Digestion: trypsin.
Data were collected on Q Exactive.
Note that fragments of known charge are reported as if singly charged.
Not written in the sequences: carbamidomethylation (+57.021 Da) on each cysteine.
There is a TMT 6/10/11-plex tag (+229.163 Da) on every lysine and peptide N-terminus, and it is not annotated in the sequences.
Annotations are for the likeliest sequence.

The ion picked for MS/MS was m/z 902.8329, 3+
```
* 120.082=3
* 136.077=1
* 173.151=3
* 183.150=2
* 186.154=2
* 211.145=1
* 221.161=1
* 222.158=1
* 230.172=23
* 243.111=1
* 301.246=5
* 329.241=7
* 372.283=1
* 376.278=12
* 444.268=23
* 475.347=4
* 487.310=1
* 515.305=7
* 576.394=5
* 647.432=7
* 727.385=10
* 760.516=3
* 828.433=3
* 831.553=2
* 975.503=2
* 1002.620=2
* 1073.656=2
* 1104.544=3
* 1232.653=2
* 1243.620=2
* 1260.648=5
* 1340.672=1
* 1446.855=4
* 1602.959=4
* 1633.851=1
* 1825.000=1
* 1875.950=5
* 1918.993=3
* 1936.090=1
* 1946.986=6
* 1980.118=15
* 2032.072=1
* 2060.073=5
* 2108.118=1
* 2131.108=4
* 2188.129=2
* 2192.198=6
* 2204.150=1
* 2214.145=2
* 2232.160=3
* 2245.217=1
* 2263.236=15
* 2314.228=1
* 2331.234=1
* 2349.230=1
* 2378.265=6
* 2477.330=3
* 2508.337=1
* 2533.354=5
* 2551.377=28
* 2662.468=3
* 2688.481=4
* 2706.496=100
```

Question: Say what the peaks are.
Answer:
imm. F 120.082
imm. Y 136.077
PI-CO internal 183.150
PI internal 211.145
intact tag 230.172
AGN internal 243.111
a1 301.246
b1 329.241
y1 376.278
b2 444.268
y2 475.347
a3 487.310
b3 515.305
y3 576.394
y4 647.432
b5 727.385
y5 760.516
b6 828.433
y6 831.553
b7 975.503
y8 1002.620
y9 1073.656
b8 1104.544
a9 1232.653
b9-NH3 1243.620
b9 1260.648
b10-NH3 1340.672
y12 1446.855
y13 1602.959
b12 1633.851
b15 1875.950
a16 1918.993
b16 1946.986
y16 1980.118
a17 2032.072
b17 2060.073
b18 2131.108
y18 2192.198
a19 2204.150
b19-H2O 2214.145
b19 2232.160
y19-H2O 2245.217
y19 2263.236
b20 2331.234
y20 2378.265
precursor 2706.496

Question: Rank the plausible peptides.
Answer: VDAPDTFERPIYAGNAIATVK
Reliability: secure

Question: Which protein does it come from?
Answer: Electron transfer flavoprotein subunit alpha (fixB, Q0KDF9), residues 117 to 137.

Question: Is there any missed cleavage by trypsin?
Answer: None were missed.